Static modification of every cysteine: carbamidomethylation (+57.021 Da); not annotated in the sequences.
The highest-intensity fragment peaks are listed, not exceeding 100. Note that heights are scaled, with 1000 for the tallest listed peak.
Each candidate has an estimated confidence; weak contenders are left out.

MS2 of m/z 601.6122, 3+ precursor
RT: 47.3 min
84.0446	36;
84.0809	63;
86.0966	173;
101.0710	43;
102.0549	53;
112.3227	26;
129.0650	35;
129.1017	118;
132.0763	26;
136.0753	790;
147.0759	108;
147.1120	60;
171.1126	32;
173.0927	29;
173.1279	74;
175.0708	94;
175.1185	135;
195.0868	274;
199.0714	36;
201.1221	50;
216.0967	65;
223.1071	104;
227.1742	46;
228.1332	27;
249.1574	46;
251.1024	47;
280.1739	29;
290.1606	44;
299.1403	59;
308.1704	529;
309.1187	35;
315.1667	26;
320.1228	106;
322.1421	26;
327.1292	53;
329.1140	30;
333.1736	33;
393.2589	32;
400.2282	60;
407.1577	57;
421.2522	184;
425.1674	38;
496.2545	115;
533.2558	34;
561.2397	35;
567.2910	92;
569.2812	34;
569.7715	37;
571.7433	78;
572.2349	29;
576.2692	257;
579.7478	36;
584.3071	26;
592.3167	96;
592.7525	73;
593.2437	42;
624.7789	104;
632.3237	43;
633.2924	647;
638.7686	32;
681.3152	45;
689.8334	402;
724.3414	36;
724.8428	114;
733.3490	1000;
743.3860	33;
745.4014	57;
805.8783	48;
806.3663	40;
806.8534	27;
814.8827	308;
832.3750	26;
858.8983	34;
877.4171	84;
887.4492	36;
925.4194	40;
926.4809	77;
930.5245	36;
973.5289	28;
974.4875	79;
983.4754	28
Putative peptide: SSYSLNCGSSGFRPQR (99%)
Chemical formula: C74H115N25O26S
Calculated monoisotopic mass: 1801.8166 Da
Error: -1.0 ppm
Bond coverage: 8 of 15
Protein: Keratin-associated protein (Krtap13-1, Q8K198)
Protein positions: 116-131
Peak identities:
  733.3490 y13 2+
  136.0753 immonium Y
  633.2924 y11 2+
  689.8334 y12 2+
  814.8827 y14 2+
  576.2692 y10 2+
  86.0966 immonium L/I
  175.1185 y1
  496.2545 y9 2+
  724.8428 y13-NH3 2+
  147.0759 a2
  320.1228 b3-H2O
  624.7789 y11-NH3 2+
  223.1071 internal SY-CO
  175.0708 b2
  173.1279 internal SL-CO
  400.2282 y3
  407.1577 b4-H2O
  201.1221 internal SL
  805.8783 y14-H2O 2+
  251.1024 internal SY
  681.3152 y12-NH3 2+
  101.0710 immonium Q
  806.3663 y14-NH3 2+
  425.1674 b4
  724.3414 y13-H2O 2+
  84.0446 immonium Q-NH3
  743.3860 y6-NH3
  228.1332 internal LN
  315.1667 internal SLN

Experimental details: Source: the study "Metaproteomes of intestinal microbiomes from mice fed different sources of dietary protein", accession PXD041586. Fecal pellets bead-beaten in SDT buffer, FASP with trypsin digestion; 600 ng peptides on 75 cm C18 EASY-Spray column, 140-min gradient, Q Exactive HF data-dependent acquisition; spectral counting. Experimental condition: strain: C57BL/6J; material: feces; treatment: 20% casein protein diet. enzyme=trypsin. Spectra were recorded on Q Exactive HF using HCD fragmentation.